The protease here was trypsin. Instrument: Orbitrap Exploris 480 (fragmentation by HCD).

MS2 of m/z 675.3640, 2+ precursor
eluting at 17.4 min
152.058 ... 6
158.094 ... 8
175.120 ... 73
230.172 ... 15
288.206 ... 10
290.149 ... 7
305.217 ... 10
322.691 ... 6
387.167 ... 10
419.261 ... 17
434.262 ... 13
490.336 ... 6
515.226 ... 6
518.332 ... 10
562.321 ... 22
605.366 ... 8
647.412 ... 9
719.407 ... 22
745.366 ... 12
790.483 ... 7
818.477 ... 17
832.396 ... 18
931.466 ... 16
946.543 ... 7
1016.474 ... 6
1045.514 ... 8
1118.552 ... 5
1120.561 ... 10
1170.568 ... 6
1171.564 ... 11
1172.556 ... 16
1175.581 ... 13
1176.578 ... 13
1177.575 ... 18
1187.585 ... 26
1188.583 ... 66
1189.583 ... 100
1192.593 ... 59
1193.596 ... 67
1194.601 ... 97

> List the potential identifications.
{"[TMTpro]-NVSGGVQNDR": "99%"}

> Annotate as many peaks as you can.
175.120 (y1), 290.149 (y2), 745.366 (y7), 832.396 (y8), 931.466 (y9), 419.261 (b1), 518.332 (b2), 605.366 (b3), 719.407 (b5), 818.477 (b6), 946.543 (b7), 158.094 (y1-NH3), 387.167 (y3-NH3), 515.226 (y4-NH3), 490.336 (a2), 790.483 (a6), 305.217 (tag ion)

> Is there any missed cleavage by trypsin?
Missed sites: 0.

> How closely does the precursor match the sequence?
Calculated m/z: 675.3583; error: +8.5 ppm.